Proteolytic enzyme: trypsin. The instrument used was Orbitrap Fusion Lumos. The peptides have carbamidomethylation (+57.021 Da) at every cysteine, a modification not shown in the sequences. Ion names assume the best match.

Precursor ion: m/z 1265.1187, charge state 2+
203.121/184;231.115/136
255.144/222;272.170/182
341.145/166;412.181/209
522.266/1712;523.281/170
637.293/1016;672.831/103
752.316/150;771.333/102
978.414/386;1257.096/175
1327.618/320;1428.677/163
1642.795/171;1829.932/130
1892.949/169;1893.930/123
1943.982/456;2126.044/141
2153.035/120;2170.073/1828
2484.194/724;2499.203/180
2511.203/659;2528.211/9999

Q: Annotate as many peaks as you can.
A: 203.121 is a2; 231.115 is b2; 255.144 is y2-NH3; 272.170 is y2; 341.145 is internal PEN; 412.181 is internal PENA; 522.266 is y4; 637.293 is y5; 672.831 is y11++; 752.316 is y6; 771.333 is b7; 978.414 is y8; 1327.618 is y11-NH3; 1428.677 is y12-NH3; 1642.795 is y14-NH3; 1829.932 is y16; 1892.949 is b17; 1943.982 is y17; 2153.035 is b19-H2O; 2170.073 is y19

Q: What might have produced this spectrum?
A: MVEPENAVTITPLRPEDDYSPR (almost certain, 99%)

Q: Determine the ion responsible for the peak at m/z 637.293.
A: The signal at m/z 637.293 corresponds to y5, namely the last 5 residues (DYSPR), charge 1+.

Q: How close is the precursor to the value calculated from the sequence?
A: From the calculated m/z, 1265.1181, an error of +0.5 ppm follows.

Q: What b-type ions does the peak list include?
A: b2, b7 and b17.